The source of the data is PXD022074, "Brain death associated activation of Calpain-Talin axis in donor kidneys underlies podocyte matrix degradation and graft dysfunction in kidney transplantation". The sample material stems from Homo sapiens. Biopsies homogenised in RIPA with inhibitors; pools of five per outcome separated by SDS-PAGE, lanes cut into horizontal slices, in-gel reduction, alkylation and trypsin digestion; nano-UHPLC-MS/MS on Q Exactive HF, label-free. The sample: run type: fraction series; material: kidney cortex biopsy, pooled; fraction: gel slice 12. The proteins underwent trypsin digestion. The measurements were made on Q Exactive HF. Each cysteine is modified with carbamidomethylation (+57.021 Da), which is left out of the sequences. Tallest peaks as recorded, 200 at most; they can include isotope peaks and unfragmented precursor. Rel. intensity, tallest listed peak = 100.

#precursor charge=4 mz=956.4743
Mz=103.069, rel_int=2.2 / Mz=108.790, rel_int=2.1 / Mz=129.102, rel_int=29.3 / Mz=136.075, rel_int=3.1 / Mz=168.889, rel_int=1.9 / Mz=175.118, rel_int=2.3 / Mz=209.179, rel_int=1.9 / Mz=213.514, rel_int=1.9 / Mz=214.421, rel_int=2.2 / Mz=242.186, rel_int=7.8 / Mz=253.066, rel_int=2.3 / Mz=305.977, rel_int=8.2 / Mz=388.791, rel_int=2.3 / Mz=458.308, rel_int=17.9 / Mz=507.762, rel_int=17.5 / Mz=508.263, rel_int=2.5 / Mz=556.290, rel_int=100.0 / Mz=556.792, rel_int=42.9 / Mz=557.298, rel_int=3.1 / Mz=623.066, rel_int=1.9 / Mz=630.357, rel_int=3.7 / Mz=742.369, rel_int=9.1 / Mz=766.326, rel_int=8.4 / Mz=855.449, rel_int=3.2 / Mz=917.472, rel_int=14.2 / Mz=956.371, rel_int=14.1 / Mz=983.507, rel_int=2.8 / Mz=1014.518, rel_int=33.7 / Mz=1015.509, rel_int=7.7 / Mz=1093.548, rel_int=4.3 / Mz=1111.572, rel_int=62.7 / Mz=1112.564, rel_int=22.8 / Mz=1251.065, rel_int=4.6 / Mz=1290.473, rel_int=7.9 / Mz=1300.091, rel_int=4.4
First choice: IKPGYM(+15.99)GTAASCYDVQVIDDKGNVLPPGTEGDIGIR [good]
Mods: oxidation on M6
Calculated mass: 3821.8604 Da
Error: +2.0 ppm
Matched intensity: 74%
Cleavages seen: 11 of 35
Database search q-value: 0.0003
Protein: Acyl-coenzyme A synthetase ACSM2B, mitochondrial (ACSM2B, Q68CK6)
Position in protein: 378-413
Observed mass: 3821.868 Da
Peaks accounted for: 175.118 y1 +R, 458.308 y4 +IGI, 630.357 y6 +GD, 917.472 y9 +GTE, 1014.518 y10 +P, 507.762 y10^2, 1111.572 y11 +P, 556.290 y11^2, 983.507 y19^2, 242.186 b2 +IK, 1093.548 b11, 766.326 b14^2 +CYD, 1300.091 b24^2, 742.369 y7-17, 136.075 imm(Y), 508.263 y10^2+i, 556.792 y11^2+i, 557.298 y11^2+2i